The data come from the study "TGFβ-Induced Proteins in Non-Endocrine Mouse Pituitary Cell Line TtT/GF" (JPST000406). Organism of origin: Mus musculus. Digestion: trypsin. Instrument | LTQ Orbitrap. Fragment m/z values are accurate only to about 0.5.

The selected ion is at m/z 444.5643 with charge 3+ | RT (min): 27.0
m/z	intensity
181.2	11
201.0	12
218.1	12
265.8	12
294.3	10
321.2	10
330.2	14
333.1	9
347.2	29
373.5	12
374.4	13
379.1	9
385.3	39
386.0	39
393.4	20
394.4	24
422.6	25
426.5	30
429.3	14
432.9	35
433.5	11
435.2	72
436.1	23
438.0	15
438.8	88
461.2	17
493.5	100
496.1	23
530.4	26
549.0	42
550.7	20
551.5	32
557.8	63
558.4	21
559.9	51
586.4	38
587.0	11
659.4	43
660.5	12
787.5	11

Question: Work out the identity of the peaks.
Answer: 181.2 is y1 +R(+6), 294.3 is y2 +I, 393.4 is y3 +V, 530.4 is y4 +H, 265.8 is y4^2, 659.4 is y5 +E, 330.2 is y5^2, 787.5 is y6 +Q, 394.4 is y6^2, 493.5 is y8^2 +VV, 557.8 is y9^2 +E, 586.4 is y10^2 +G, 218.1 is b2 +C(cam)G, 347.2 is b3 +E, 438.8 is p-H2O^3, 660.5 is y5+i

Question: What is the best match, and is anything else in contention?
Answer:
#1 C(cam)GEVVQEHVIR(+6) (near certain, 99%)

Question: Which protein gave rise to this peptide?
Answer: Filamin-binding LIM protein 1 (Fblim1, Q71FD7), residues 248 to 258.

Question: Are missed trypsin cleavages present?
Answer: It has none.

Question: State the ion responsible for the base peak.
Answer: m/z 493.5 represents y8^2, namely the last 8 residues (VVQEHVIR), charge 2+.

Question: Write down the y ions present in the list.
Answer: y1, y2, y3, y4, y5, y6, y8, y9 and y10.